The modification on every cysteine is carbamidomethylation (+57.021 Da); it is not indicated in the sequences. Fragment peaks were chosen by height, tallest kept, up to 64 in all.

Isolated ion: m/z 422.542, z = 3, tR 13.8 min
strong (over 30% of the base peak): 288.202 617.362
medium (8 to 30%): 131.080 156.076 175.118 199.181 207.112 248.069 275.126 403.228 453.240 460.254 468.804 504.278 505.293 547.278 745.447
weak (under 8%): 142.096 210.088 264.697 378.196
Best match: DGTSCKLTDLR - near certain, 99%
Mods: only the fixed ones | Theoretical neutral mass: 1264.6082 Da | Matched intensity: 68% | Backbone bonds with an ion: 8 of 10 | Protein: ADAMTS-like protein 2 (Adamtsl2, Q7TSK7) | Neutral mass: 1264.604 Da | Residues whose order the peaks leave open: D1-G2, T3-S4
Fragment ions: 175.12 (y1), 288.20 (y2), 403.23 (y3), 504.28 (y4), 617.36 (y5), 745.45 (y6), 453.24 (y7^2), 547.28 (y9^2), 248.07 (SC internal)

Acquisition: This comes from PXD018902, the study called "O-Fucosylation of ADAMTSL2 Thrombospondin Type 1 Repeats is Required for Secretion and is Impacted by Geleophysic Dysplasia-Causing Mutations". Origin (species): Mus musculus. Recorded for this sample: strain: HEK293T (expression host); material: purified recombinant ADAMTSL2-Myc-6xHis protein. The proteins underwent trypsin digestion. Tandem mass spectra were obtained on Q Exactive by means of HCD fragmentation.